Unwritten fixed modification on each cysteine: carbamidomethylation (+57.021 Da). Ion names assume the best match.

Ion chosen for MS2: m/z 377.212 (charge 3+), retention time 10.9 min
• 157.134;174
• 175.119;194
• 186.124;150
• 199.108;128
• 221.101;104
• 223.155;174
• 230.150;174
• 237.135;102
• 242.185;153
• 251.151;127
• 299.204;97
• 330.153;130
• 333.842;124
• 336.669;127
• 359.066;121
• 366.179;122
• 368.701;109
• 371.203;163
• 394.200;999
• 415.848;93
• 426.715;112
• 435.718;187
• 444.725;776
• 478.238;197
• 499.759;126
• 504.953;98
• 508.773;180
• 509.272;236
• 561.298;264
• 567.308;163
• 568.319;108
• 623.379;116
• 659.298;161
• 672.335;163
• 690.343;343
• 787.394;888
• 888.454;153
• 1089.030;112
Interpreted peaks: internal TP 199.108, internal KT 230.150, b2 242.185, y5-H2O++ 336.669, prec-H2O+++ 371.203, y6++ 394.200, y7-H2O++ 435.718, y7++ 444.725, y8++ 508.773, y4 561.298, y5-H2O 672.335, y5 690.343, y6 787.394
Proposed sequence: IKTPEEERK (confident, 99%)
PTMs: none
Formula: C48H84N14O17
Theoretical neutral mass: 1128.6139 Da
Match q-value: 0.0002
Species: Aquifex aeolicus

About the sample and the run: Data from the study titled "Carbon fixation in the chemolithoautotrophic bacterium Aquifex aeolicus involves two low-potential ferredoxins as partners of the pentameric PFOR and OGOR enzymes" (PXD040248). Sampled organism(s): Aquifex aeolicus. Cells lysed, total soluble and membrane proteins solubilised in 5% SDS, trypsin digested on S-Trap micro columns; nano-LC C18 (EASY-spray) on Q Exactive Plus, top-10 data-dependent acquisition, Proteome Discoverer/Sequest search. Recorded for this sample: strain: VF5; material: cells; medium: SME mineral medium with H2/CO2 and thiosulfate; time: late exponential phase; extract: soluble fraction. enzyme=trypsin. The fragments were produced by HCD.